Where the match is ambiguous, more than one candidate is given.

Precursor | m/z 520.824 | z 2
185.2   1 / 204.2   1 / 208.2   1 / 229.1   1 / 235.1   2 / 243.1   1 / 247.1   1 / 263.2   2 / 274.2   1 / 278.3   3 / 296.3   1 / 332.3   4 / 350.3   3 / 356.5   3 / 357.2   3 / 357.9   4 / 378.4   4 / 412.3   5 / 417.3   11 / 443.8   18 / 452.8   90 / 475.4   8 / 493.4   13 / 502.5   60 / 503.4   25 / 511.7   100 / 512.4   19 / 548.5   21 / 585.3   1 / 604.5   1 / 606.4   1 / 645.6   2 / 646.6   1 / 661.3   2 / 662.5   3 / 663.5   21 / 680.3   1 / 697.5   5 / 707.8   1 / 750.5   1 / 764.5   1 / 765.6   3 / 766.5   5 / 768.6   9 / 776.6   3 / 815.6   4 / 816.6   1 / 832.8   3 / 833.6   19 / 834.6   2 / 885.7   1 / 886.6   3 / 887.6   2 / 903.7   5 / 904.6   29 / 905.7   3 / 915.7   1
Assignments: 511.7 [parent-H2O^2], 452.8 [y8^2], 904.6 [y8], 548.5 [y4], 663.5 [y5], 833.6 [y7], 443.8 [b8^2 or y8-H2O^2], 493.4 [b5], 417.3 [y3-H2O or y7^2], 475.4 [b5-H2O], 332.3 [y5^2], 378.4 [b4], 815.6 [y7-H2O], 776.6 [y6], 350.3 [a4], 905.7 [y8 isotope], 645.6 [y5-H2O], 834.6 [y7 isotope]
Assignment: K[Label:13C(6)15N(2)]AGIDINR[Label:13C(6)15N(4)]K[Label:13C(6)15N(2)]
Match probability: 0.99
Modifications: a heavy SILAC label on K1, a heavy SILAC label on R8 and a heavy SILAC label on K9
Molecular formula: C25[13C]18H79N7[15N]8O13
Share of listed intensity explained: 65%
Backbone bonds with an ion: 5 of 8
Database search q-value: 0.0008
Source protein: Large ribosomal subunit protein bL20 (rplT, A6QHL2)
Position in protein: 85-93
Protein's organism: Staphylococcus aureus
Residues the ladder does not order: I6-K9

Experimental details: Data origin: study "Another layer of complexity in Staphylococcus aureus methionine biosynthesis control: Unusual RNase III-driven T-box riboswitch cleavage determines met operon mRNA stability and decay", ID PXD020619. Taxonomy: Staphylococcus aureus subsp. aureus str. Newman. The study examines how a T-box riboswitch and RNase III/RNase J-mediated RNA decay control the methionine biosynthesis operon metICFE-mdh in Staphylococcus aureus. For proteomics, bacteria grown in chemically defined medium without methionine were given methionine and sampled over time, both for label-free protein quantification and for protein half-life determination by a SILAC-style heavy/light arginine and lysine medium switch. Conditions of this sample: strain: Newman; material: cells; medium: chemically defined medium without methionine; treatment: methionine addition after methionine deprivation; dose: 10 mM methionine. Cleaved with trypsin. Fragments were measured at unit resolution, so match them within 0.5 m/z.